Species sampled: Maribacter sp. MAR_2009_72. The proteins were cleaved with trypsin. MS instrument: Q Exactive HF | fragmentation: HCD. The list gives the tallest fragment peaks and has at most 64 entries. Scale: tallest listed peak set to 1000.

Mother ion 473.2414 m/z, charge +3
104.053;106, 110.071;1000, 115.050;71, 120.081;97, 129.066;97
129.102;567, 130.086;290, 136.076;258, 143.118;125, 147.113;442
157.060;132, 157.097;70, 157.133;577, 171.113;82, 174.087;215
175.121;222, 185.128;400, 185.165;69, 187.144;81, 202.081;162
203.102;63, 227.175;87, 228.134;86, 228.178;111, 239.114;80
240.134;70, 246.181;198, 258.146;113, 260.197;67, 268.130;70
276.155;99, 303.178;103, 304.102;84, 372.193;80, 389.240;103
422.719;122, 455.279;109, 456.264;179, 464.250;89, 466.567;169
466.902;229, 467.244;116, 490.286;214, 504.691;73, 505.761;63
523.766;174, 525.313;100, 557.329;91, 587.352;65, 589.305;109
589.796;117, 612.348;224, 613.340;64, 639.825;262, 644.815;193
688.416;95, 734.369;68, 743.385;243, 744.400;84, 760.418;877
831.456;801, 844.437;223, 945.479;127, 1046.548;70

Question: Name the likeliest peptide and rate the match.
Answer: NSGLTTTMSHQLK
ID confidence: 0.99

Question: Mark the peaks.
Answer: 147.113 y1, 260.197 y2, 525.313 y4, 612.348 y5, 743.385 y6, 844.437 y7, 422.719 y7 2+, 945.479 y8, 523.766 y9 2+, 202.081 b2, 129.102 y1-H2O, 130.086 y1-NH3, 174.087 a2, 240.134 SGL-H2O internal, 258.146 SGL internal, 104.053 Imm-M, 110.071 Imm-H
Probable second peptide in the scan: IAGNVTLEK, charge 2, m/z 472.77; its peaks: 185.128 b2, 276.155 y2, 389.240 y3, 490.286 y4, 760.418 y7, 831.456 y8